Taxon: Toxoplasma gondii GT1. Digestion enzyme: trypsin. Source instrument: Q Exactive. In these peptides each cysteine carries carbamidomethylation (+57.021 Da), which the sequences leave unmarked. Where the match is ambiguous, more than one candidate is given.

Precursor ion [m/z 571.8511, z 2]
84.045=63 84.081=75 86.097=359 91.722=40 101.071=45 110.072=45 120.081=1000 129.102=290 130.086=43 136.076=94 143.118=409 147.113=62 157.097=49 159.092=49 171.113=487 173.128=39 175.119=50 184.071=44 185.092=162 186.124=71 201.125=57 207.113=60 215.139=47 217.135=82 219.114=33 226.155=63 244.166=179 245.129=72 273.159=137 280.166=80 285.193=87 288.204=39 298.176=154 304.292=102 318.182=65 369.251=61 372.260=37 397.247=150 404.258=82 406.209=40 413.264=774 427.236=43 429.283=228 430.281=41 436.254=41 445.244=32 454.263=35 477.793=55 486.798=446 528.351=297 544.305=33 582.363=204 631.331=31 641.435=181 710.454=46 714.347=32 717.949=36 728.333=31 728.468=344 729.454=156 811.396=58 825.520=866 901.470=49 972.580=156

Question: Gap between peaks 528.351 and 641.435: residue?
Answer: Gap of 113.084 observed, consistent with residue mass 113.084 for leucine or isoleucine (L/I).

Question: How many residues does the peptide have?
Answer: The peptide is 11 residues long.

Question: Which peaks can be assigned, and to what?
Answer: {"147.113": "y1 +K", "244.166": "y2 +P", "372.260": "y3 +K", "429.283": "y4 +G", "528.351": "y5 +V", "641.435": "y6 +I", "728.468": "y7 +S", "825.520": "y8 +P", "413.264": "y8(2+)", "972.580": "y9 +F", "486.798": "y9(2+)", "171.113": "b2 +AV", "318.182": "b3 +F", "129.102": "y1-H2O", "130.086": "y1-NH3", "226.155": "y2-H2O", "710.454": "y7-H2O", "404.258": "y8-H2O(2+)", "477.793": "y9-H2O(2+)", "143.118": "a2", "157.097": "int. VG", "173.128": "int. SI-CO", "185.092": "int. PS", "186.124": "int. GK", "201.125": "int. SI", "217.135": "int. FP-CO", "245.129": "int. FP", "280.166": "int. PSI-H2O", "285.193": "int. VGK", "298.176": "int. PSI", "397.247": "int. PSIV", "445.244": "int. FPSI", "582.363": "int. PSIVGK", "84.081": "imm. K-NH3", "86.097": "imm. L/I", "120.081": "imm. F"}

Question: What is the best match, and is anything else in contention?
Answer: AVFPSIVGKPK (almost certain, 99%)

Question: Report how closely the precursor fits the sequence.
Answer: The m/z should be 571.8502 in theory, so the error is +1.5 ppm.

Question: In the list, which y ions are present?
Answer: y1, y2, y3, y4, y5, y6, y7, y8 and y9.

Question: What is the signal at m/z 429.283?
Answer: That peak, m/z 429.283, is y4: the last 4 residues (GKPK), charge 1+.